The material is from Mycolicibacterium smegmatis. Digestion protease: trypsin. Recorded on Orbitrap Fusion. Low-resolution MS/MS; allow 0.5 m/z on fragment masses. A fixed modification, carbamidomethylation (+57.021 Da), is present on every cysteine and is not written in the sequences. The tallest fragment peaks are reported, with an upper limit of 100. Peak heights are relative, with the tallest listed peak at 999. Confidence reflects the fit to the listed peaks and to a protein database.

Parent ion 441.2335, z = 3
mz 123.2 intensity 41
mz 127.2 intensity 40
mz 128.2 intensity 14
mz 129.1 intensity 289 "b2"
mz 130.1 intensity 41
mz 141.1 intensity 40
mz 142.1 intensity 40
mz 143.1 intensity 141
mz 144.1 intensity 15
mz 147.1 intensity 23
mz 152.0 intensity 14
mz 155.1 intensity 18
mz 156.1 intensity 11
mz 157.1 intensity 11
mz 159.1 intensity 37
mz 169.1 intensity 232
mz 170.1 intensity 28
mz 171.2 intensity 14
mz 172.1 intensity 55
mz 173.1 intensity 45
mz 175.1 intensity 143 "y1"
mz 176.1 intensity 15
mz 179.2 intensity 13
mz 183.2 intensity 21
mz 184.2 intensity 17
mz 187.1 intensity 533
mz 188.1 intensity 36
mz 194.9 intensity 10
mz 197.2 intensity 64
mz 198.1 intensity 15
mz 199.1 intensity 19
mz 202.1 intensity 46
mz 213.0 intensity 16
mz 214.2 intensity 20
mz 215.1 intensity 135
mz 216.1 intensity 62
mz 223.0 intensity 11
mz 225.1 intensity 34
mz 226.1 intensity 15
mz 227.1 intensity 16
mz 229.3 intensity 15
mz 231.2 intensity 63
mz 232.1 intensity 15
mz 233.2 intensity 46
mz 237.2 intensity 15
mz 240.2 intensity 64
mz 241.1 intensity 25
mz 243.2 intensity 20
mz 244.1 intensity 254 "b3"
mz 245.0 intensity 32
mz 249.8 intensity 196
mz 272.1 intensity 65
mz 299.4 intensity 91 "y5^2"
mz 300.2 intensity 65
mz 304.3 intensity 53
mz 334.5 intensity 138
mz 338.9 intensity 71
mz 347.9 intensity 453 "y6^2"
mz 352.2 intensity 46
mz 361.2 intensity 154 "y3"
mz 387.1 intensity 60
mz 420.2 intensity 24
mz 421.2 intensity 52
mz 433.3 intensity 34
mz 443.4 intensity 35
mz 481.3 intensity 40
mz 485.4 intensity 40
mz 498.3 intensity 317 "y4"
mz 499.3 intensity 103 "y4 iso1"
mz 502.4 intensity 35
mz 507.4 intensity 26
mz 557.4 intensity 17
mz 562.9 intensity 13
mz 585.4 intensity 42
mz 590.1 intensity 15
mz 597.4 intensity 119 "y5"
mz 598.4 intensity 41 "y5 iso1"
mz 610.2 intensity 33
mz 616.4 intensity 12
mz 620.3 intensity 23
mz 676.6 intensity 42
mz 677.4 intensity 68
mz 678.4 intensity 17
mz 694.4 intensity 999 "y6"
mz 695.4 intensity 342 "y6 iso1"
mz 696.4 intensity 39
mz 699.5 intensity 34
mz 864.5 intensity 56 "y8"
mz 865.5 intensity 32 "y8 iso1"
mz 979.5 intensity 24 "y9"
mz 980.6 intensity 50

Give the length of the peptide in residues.
Peptide length = 13 residues.

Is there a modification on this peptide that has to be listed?
No.

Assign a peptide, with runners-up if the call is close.
GADVDGIPVHSVR
Match confidence: near certain, 99%

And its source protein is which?
4-hydroxy-tetrahydrodipicolinate reductase (dapB, A0QVR3), residues 174 to 186.

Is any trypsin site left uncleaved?
No.